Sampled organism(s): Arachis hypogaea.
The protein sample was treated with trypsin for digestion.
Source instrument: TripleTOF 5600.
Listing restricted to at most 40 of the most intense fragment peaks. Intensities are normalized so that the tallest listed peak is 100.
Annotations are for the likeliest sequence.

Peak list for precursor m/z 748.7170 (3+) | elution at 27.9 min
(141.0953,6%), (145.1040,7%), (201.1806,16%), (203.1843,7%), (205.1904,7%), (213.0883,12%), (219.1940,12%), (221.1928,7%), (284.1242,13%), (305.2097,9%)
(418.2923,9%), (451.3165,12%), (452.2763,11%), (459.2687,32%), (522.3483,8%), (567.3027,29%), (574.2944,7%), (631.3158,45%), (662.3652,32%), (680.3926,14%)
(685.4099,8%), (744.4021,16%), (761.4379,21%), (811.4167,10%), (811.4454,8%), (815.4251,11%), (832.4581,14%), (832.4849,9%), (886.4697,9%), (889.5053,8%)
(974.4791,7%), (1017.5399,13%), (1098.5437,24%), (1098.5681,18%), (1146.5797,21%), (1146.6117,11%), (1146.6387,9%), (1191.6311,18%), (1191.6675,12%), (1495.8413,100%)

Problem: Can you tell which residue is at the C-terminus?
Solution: Arginine [R].

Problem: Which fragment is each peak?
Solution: y5 459.2687 | y6 +N[Deamidated] 574.2944 | y7 +G 631.3158 | y8 +L 744.4021 | y9 +A 815.4251 | y10 +A 886.4697 | y12 +PD 1098.5437 | b1 +[iTRAQ8plex]-L 418.2923 | b3 +ED 662.3652 | b4 +V 761.4379 | b5 +A 832.4849 | b6 +G 889.5053 | b7 +Q 1017.5399 | b8 +E 1146.5797 | int(PD) 213.0883 | int(PDA) 284.1242 | whole tag 305.2097

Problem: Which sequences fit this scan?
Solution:
1. [iTRAQ8plex]-LEDVAGQEPDAALGN[Deamidated]GGLGR, 99%